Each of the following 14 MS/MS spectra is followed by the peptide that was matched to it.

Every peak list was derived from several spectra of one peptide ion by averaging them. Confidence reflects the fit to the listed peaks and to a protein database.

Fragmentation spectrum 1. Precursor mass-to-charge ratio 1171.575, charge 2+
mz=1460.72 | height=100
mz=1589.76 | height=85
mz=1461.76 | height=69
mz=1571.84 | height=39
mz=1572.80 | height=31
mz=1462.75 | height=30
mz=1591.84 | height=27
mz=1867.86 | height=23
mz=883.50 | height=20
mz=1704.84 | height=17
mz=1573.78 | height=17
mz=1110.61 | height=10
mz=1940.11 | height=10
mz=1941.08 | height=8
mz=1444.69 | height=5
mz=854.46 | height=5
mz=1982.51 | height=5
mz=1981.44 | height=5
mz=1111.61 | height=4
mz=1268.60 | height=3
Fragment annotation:
1460.72	y13
1589.76	y14 +E
1704.84	y15 +D
1867.86	y16 +Y
1110.61	b7
1268.60	b9 +TG
1940.11	b15
854.46	a5
1111.61	b7 M+1
1461.76	y13 M+1
1941.08	b15 M+1
What it could be:
- [iTRAQ8plex]-GIYDEPMTGGQC[Carbamidomethyl]NLVVER (90%)

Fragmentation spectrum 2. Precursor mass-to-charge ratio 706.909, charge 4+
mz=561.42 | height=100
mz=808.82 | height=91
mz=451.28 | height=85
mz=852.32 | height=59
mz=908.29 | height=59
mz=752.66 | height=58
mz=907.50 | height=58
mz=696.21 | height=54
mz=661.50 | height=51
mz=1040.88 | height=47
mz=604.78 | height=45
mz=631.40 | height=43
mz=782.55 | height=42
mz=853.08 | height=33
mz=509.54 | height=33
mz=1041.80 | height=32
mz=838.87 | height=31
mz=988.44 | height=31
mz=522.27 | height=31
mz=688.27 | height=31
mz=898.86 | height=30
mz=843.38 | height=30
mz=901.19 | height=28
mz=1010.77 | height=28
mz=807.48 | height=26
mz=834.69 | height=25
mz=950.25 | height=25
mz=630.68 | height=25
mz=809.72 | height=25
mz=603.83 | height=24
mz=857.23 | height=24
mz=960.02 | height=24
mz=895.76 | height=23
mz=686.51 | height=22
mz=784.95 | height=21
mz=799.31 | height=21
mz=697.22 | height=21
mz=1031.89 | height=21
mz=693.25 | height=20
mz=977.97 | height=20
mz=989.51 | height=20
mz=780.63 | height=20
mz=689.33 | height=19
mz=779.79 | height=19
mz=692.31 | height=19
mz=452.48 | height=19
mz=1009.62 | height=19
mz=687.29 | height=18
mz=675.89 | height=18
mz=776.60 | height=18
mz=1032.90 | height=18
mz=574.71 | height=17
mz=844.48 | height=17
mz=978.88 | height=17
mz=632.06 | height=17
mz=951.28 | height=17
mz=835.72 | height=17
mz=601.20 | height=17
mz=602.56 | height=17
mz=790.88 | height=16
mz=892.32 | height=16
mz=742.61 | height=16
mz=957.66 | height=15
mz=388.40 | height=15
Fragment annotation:
451.28	y1 +K[iTRAQ8plex]
522.27	y2 +A
561.42	y9++
661.50	y11++ +IS
782.55	y13++ +EI
838.87	y14++ +I
895.76	y15++ +L
1010.77	y17++ +TE
752.66	b11++
808.82	b12++ +I
852.32	b13++ +S
686.51	b4-H2O
907.50	b15-H2O++
960.02	y16++ or b16++
What it could be:
- [iTRAQ8plex]-QASITTELIEIISGASALEAAK[iTRAQ8plex] (99%)

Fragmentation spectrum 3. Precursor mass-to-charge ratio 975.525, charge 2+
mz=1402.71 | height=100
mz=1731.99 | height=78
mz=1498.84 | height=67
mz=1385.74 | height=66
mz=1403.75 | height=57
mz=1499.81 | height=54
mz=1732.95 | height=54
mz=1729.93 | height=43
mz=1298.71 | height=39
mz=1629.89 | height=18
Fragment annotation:
1498.84	y11
1402.71	b10
1403.75	b10 M+1
What it could be:
- [iTRAQ8plex]-FGNFSIESESPK[iTRAQ8plex] (90%)

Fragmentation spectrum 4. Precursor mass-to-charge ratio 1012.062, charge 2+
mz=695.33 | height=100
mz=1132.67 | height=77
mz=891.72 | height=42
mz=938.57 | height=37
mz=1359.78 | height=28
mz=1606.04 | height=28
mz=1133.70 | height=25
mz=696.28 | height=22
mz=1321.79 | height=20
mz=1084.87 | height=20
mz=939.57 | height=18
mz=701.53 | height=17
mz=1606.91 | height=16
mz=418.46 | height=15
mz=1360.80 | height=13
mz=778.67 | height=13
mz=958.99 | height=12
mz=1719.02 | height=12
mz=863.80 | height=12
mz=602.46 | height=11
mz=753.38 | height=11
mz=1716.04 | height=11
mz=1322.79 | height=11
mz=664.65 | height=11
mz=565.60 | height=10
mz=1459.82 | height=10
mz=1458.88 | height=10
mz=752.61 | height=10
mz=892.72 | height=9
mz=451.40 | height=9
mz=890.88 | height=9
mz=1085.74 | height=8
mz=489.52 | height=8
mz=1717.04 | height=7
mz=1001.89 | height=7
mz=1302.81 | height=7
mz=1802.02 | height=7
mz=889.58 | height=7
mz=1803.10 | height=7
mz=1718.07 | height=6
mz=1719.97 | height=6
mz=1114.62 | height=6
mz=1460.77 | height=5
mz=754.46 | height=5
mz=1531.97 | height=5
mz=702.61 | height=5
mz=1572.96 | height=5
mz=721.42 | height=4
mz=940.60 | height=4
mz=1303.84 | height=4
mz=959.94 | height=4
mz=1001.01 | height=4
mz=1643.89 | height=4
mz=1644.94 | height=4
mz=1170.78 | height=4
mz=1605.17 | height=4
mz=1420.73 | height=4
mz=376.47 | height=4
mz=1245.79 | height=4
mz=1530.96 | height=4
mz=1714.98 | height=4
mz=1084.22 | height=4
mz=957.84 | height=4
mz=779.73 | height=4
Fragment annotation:
451.40	y3 +EFR
754.46	y6 +TSD
938.57	y8 +AL
1132.67	y10 +PP
1245.79	y11 +L
1302.81	y12 +G
1359.78	y13 +G
1458.88	y14 +V
1606.04	y15 +F
418.46	b1 +[iTRAQ8plex]-I
565.60	b2 +F
664.65	b3 +V
778.67	b5 +GG
891.72	b6 +L
1572.96	b13
1114.62	y10-H2O
863.80	a6
779.73	b5 M+1
892.72	b6 M+1
939.57	y8 M+1
1133.70	y10 M+1
1303.84	y12 M+1
1360.80	y13 M+1
1459.82	y14 M+1
1606.91	y15 M+1
What it could be:
- [iTRAQ8plex]-IFVGGLPPALTSDEFR (99%)

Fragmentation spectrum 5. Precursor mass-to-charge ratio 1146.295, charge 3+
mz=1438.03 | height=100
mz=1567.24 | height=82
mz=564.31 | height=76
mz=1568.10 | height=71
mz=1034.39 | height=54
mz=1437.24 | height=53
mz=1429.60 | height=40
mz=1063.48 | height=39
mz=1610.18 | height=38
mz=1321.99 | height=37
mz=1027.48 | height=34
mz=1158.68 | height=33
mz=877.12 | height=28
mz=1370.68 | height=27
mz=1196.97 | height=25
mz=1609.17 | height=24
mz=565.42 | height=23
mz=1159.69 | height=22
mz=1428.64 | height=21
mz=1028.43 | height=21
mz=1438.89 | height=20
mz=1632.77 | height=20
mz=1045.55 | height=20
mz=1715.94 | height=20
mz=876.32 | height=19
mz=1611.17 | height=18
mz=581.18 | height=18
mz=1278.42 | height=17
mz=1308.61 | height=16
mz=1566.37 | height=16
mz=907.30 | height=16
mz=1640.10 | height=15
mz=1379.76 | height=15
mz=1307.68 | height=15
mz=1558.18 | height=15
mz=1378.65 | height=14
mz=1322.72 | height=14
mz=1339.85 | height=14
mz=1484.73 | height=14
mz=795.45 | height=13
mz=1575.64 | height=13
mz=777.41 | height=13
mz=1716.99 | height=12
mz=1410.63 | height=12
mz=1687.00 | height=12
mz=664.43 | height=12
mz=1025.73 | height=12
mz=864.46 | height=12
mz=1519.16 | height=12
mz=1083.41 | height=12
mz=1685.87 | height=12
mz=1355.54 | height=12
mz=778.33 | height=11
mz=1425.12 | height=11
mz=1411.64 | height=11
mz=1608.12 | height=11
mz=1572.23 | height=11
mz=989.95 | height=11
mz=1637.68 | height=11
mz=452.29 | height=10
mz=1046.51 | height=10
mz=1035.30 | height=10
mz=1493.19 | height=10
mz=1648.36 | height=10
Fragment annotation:
564.31	y4
907.30	y7 +EVD
1339.85	y8 +K[iTRAQ8plex]
1410.63	y9 +A
1034.39	y15++
1196.97	y18++ +LPD
1278.42	y19++ +Y
1321.99	y20++ +S
1378.65	y21++ +L
1493.19	y23++ +ET
452.29	b1 +[iTRAQ8plex]-F
581.18	b2 +E
795.45	b4 +TL
1045.55	b6 +SY
1158.68	b7 +L
1370.68	b9 +PD
1685.87	b12 +LSD
1379.76	b19++
1437.24	b20++ +D
1519.16	b21++ +Y
1575.64	b22++ +L
1322.72	y8-NH3
664.43	b3-H2O
777.41	b4-H2O
864.46	b5-H2O
1027.48	b6-H2O
1566.37	b22-H2O++
565.42	y4 M+1
1028.43	b6-H2O M+1
1046.51	b6 M+1
1159.69	b7 M+1
1411.64	y9 M+1
1687.00	b12 M+1
What it could be:
- [iTRAQ8plex]-FETLSYLPDLSDVELAK[iTRAQ8plex]EVDYLLR (99%)

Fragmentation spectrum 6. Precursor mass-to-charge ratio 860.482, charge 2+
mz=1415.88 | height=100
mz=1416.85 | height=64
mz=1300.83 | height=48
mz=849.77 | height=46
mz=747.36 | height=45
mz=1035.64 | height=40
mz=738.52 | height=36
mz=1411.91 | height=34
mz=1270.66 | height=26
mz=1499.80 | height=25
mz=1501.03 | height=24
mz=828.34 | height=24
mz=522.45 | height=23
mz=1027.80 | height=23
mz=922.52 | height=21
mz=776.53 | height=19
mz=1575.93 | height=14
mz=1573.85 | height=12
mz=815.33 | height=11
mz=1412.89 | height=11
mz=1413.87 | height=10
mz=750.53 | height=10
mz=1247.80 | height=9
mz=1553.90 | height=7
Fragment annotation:
522.45	y2 +AK[iTRAQ8plex]
1027.80	y6
1300.83	y8 +C[Carbamidomethyl]L
922.52	b5
1035.64	b6 +L
776.53	b4-H2O
What it could be:
- [iTRAQ8plex]-DC[Carbamidomethyl]LTQLYAK[iTRAQ8plex] (99%)

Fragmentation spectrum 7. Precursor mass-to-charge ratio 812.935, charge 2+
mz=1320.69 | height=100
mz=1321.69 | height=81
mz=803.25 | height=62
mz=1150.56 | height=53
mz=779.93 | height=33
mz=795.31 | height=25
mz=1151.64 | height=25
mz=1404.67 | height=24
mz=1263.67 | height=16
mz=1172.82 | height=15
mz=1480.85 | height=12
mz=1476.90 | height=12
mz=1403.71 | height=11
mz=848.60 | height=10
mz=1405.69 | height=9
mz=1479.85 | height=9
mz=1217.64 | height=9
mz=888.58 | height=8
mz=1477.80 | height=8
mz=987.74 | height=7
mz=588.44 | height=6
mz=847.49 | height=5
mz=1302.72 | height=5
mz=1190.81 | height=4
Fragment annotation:
847.49	y6
1150.56	y9 +TTT
1263.67	y10 +L
888.58	b6-H2O
1151.64	y9 M+1
What it could be:
- [iTRAQ8plex]-GLTTTQFYFSR (90%)

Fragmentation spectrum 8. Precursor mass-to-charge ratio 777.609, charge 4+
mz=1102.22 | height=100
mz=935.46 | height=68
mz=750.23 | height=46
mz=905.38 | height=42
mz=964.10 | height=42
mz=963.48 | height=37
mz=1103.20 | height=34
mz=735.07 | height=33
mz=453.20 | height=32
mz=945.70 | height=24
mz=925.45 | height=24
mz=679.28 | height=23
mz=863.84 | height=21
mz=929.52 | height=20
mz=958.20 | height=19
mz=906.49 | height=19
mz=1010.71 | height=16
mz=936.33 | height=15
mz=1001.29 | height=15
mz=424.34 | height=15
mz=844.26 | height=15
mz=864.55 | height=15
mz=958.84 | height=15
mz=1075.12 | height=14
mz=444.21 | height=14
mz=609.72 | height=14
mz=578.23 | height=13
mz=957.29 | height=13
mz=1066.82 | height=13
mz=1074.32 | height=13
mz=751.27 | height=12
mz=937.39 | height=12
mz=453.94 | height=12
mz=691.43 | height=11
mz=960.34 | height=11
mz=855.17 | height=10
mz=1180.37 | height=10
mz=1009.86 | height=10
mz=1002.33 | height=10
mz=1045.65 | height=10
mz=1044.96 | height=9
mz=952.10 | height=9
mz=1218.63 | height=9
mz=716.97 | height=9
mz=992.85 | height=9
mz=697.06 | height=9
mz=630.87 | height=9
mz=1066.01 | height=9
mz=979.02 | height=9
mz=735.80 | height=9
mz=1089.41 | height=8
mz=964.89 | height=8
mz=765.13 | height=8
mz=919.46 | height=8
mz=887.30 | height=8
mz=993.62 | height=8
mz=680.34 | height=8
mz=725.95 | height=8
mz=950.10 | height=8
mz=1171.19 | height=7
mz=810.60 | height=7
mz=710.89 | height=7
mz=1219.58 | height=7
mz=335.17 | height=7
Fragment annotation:
335.17	y2 +C[Carbamidomethyl]R
578.23	y4 +NE
679.28	y5 +T
905.38	y7 +PE
453.20	y7++
863.84	y11++
945.70	y12++ +Y
630.87	y12+++
1009.86	y13++ +E
1074.32	y14++ +E
716.97	y14+++
750.23	b5
960.34	b7 +PL
1089.41	b8 +E
1218.63	b9 +E
691.43	b10++ +Y
1044.96	b13++ +C[Carbamidomethyl]K[iTRAQ8plex]D
1102.22	b14++ +N
887.30	y7-H2O
680.34	y5 M+1
751.27	b5 M+1
906.49	y7 M+1
1219.58	b9 M+1
What it could be:
- [iTRAQ8plex]-ADGSDPLEEYC[Carbamidomethyl]K[iTRAQ8plex]DNPETNEC[Carbamidomethyl]R (99%)

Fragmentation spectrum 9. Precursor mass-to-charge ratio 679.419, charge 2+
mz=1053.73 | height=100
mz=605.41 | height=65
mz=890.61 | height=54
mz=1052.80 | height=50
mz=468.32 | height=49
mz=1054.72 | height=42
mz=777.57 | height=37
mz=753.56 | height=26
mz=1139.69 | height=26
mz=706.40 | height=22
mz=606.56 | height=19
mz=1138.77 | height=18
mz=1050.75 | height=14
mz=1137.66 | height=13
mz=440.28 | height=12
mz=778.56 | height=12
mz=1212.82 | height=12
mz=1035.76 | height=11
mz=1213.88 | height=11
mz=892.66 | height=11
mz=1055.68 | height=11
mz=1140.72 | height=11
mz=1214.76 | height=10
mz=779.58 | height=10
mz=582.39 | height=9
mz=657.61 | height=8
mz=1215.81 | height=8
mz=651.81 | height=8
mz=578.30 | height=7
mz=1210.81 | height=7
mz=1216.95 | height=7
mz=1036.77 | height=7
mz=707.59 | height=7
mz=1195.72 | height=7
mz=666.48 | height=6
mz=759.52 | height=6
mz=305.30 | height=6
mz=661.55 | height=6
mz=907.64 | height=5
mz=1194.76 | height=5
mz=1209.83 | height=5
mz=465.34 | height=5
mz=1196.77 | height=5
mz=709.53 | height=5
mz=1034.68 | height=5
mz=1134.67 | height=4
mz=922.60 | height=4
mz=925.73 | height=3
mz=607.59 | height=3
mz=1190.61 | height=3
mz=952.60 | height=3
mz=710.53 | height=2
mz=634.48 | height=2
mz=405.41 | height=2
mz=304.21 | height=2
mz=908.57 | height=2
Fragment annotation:
605.41	y3 +PGK[iTRAQ8plex]
706.40	y4 +T
777.57	y5 +A
890.61	y6 +I
468.32	b1 +[iTRAQ8plex]-Y
753.56	b4 +IAT
907.64	b6 +PG
759.52	y5-H2O
634.48	b3-H2O
440.28	a1
606.56	y3 M+1
707.59	y4 M+1
778.56	y5 M+1
908.57	b6 M+1
What it could be:
- [iTRAQ8plex]-YIATPGK[iTRAQ8plex] (98%)

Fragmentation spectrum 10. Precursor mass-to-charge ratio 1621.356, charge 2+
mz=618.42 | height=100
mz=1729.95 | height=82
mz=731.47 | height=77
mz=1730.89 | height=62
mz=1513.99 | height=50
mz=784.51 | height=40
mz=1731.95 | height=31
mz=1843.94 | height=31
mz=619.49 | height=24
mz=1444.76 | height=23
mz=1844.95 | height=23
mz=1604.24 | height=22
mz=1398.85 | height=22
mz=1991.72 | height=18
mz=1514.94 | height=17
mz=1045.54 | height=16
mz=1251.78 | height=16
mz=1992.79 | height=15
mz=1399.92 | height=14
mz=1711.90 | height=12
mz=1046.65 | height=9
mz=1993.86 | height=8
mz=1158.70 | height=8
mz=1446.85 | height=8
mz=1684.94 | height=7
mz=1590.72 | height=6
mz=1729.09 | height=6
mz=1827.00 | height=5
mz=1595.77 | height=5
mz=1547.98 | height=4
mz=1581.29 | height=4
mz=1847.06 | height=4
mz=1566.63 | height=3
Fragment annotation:
1045.54	y9
1158.70	y10 +I
1444.76	y14
1729.95	y17 +PST
1843.94	y18 +N
618.42	b3 +[iTRAQ8plex]-VVD
731.47	b4 +L
1251.78	b10
1398.85	b11 +F
1711.90	y17-H2O
619.49	b3 M+1
1046.65	y9 M+1
1399.92	b11 M+1
1730.89	y17 M+1
1844.95	y18 M+1
What it could be:
- [iTRAQ8plex]-VVDLPPAAIAFNPSTGAGTIFDSGTVYTR (90%)

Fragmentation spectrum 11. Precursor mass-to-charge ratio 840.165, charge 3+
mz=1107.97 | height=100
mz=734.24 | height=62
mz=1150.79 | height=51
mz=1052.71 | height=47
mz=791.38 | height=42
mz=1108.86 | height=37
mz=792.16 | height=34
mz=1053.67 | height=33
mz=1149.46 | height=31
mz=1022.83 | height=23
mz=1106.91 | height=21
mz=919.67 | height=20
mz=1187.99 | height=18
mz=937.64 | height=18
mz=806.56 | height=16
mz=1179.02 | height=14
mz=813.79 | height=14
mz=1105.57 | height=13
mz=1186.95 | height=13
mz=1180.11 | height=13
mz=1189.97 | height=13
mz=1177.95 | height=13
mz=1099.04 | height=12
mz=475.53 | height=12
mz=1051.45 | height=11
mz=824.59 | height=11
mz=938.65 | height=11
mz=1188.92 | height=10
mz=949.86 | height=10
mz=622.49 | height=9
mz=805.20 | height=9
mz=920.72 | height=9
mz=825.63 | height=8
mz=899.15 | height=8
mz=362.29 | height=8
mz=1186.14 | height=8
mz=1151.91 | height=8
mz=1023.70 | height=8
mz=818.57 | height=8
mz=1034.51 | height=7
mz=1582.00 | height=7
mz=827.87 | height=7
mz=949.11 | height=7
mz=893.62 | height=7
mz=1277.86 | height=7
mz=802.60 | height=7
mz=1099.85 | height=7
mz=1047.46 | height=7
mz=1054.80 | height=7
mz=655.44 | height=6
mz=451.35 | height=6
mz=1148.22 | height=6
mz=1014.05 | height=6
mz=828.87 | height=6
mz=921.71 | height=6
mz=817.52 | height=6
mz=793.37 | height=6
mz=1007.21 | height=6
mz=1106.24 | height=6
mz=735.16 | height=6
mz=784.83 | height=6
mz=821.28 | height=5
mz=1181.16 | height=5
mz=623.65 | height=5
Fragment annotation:
451.35	y1 +K[iTRAQ8plex]
655.44	y3 +FG
1052.71	y8
1582.00	y10 +PK[iTRAQ8plex]
791.38	y10++
949.11	y13++ +TTL
1022.83	y14++ +F
362.29	b1 +[iTRAQ8plex]-G
475.53	b2 +I
622.49	b3 +F
824.59	b5 +TT
937.64	b6 +L
734.24	b8++ +PK[iTRAQ8plex]
806.56	b5-H2O
919.67	b6-H2O
920.72	b6-H2O M+1
938.65	b6 M+1
1053.67	y8 M+1
What it could be:
- [iTRAQ8plex]-GIFTTLPK[iTRAQ8plex]PGGGEFGK[iTRAQ8plex] (99%)

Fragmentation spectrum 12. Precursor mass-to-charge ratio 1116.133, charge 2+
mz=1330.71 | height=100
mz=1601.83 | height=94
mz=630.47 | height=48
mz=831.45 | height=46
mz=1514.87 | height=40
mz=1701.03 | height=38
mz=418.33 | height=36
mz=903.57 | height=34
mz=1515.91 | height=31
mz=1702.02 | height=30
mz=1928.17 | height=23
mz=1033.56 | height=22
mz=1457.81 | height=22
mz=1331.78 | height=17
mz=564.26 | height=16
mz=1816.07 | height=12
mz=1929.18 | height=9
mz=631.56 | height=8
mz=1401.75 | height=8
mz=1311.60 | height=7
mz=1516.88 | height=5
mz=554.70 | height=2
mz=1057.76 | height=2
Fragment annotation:
564.26	y4
1457.81	y13
1514.87	y14 +G
1601.83	y15 +S
1701.03	y16 +V
418.33	b1 +[iTRAQ8plex]-L
630.47	b3 +LV
831.45	b6 +SGG
1311.60	y11-H2O
631.56	b3 M+1
1515.91	y14 M+1
1702.02	y16 M+1
What it could be:
- [iTRAQ8plex]-LLVSGGAPLSPEIEEFLR (90%)

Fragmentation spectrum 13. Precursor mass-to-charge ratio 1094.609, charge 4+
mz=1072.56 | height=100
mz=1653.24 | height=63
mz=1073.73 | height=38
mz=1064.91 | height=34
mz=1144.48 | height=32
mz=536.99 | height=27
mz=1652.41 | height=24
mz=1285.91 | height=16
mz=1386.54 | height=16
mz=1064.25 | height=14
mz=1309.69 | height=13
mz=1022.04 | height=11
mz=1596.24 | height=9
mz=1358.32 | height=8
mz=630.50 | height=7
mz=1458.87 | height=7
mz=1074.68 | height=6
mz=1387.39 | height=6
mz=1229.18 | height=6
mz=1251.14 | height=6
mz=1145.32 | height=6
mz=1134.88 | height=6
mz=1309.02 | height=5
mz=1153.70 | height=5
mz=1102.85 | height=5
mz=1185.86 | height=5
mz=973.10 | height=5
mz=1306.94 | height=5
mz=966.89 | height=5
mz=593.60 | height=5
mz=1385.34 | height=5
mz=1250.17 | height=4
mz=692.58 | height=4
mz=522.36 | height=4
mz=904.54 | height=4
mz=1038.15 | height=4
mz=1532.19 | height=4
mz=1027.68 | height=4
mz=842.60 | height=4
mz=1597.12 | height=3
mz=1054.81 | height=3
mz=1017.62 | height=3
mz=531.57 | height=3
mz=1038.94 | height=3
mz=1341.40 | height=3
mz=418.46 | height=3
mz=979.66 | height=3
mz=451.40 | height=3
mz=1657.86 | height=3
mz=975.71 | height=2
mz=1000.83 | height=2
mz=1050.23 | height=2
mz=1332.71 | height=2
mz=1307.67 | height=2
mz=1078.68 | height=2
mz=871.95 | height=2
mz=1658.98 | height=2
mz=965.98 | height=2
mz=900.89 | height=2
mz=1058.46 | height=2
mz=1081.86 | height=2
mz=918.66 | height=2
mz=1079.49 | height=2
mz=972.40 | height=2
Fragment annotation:
451.40	y1 +K[iTRAQ8plex]
522.36	y2 +A
692.58	y4 +GI
918.66	y6 +PE
975.71	y7 +G
1072.56	y8 +P
536.99	y8++
593.60	y9++ +I
418.46	b1 +[iTRAQ8plex]-L
531.57	b2 +L
630.50	b3 +V
842.60	b5 +PD
979.66	b6 +H
1038.15	b16++
1144.48	b18++ +VL
1250.17	b20++ +PD
1306.94	b21++ +I
1022.04	b25+++
1596.24	b26++ +Q
1064.25	b26+++
1652.41	b27++ +I
1073.73	y8 M+1
What it could be:
- [iTRAQ8plex]-LLVPDHIPRPPYVESGVLPDISSEFQIPGPEGIAK[iTRAQ8plex] (99%)

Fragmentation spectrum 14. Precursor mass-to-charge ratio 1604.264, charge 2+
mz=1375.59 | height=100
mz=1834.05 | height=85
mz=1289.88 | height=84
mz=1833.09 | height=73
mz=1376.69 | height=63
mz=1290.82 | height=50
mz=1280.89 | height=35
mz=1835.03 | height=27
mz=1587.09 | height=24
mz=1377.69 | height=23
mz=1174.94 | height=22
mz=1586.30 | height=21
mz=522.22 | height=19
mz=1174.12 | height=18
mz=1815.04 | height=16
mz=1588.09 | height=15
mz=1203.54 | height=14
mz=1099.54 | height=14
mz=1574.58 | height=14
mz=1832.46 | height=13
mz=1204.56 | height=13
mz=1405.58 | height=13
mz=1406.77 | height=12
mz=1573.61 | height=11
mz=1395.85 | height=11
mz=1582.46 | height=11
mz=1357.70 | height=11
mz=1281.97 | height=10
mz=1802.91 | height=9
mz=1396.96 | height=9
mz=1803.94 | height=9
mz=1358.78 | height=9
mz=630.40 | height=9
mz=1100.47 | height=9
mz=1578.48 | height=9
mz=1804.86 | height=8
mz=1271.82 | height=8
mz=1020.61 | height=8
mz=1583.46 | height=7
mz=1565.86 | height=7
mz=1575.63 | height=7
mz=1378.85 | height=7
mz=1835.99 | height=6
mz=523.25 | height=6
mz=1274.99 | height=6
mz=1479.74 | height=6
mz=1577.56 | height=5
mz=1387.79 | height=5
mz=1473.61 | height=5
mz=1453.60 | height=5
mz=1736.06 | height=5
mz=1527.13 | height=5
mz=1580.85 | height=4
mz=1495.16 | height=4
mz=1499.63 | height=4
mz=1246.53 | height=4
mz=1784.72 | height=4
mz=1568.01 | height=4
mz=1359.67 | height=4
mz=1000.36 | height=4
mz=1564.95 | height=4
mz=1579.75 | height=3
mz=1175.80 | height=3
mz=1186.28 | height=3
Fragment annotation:
522.22	y4
1000.36	y8
1375.59	y11 +FEV
1802.91	y16
1289.88	y23++
1395.85	y25++ +PD
630.40	b3 +[iTRAQ8plex]-LPD
1020.61	b6 +SFR
1405.58	b10
1833.09	b15
1357.70	y11-H2O
1473.61	y12-NH3
1784.72	y16-H2O
1280.89	y23-H2O++
1387.79	b10-H2O
1815.04	b15-H2O
1099.54	y9 or b7-H2O
523.25	y4 M+1
1358.78	y11-H2O M+1
1376.69	y11 M+1
1406.77	b10 M+1
1803.94	y16 M+1
1834.05	b15 M+1
What it could be:
- [iTRAQ8plex]-LPDSFRPSSNPGTGDFEVTYVDDTMR (90%)

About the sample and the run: Source organism: Arabidopsis thaliana. The spectra were recorded with CID fragmentation. Expect fragment mass errors of up to 0.5 m/z.